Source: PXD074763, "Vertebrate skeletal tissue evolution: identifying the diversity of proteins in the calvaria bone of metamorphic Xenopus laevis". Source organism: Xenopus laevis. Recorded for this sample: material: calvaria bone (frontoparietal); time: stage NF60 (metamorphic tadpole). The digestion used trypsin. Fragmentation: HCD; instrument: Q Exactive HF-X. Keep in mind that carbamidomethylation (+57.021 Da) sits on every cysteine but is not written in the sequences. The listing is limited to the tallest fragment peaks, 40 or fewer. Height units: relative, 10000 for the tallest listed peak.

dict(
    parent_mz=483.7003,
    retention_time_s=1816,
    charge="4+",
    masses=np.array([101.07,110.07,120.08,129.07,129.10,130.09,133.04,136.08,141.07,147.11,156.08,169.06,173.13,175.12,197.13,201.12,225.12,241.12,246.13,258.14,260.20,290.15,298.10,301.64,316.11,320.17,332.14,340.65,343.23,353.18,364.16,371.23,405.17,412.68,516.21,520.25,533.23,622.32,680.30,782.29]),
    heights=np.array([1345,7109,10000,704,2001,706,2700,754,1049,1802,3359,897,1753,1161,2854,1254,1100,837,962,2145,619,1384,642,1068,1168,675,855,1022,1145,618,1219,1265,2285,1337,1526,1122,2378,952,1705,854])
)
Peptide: EGSLHCTDLHGDFFCH
How sure: about even
Fragment matches: F immonium at 120.08; H immonium at 110.07; y(1) at 156.08; C(cam) immonium at 133.04; internal GSL at 258.14; y(2) at 316.11; b(2)-H2O at 169.06; y(6) at 782.29; y(2)-H2O at 298.10